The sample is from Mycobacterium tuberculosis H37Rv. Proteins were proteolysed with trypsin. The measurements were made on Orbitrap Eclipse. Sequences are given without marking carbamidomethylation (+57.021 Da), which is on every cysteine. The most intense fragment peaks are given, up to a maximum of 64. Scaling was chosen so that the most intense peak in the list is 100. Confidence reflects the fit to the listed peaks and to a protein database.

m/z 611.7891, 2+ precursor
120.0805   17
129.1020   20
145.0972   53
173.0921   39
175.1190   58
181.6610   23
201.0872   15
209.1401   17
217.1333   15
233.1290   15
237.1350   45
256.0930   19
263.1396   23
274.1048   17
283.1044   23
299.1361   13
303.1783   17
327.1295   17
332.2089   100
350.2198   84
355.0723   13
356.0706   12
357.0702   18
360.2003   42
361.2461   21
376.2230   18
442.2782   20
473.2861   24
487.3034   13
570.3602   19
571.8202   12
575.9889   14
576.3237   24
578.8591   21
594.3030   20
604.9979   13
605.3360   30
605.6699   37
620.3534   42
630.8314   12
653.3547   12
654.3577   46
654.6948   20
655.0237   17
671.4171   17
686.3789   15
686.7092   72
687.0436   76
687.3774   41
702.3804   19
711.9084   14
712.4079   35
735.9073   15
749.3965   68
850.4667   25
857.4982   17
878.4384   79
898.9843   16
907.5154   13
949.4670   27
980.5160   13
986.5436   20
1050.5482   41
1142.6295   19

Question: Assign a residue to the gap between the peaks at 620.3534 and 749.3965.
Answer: The difference is 129.0431, which corresponds to glutamate (E), residue mass 129.0426.

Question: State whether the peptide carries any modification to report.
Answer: No, there is none to report.

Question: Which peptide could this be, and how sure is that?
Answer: GDTAEEFLGGAR
P(correct): 0.99

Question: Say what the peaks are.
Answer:
878.4384  y8
749.3965  y7
175.1190  y1
620.3534  y6
360.2003  y4
473.2861  y5
256.0930  b3-H2O
120.0805  imm(F)
327.1295  b4-H2O
274.1048  b3
303.1783  y3
Probably mixed in: EGNEPYGVEWTKPVAR (3+, m/z 611.30): y4 442.2782, y6 671.4171, y7 857.4982, y8 986.5436, y10 1142.6295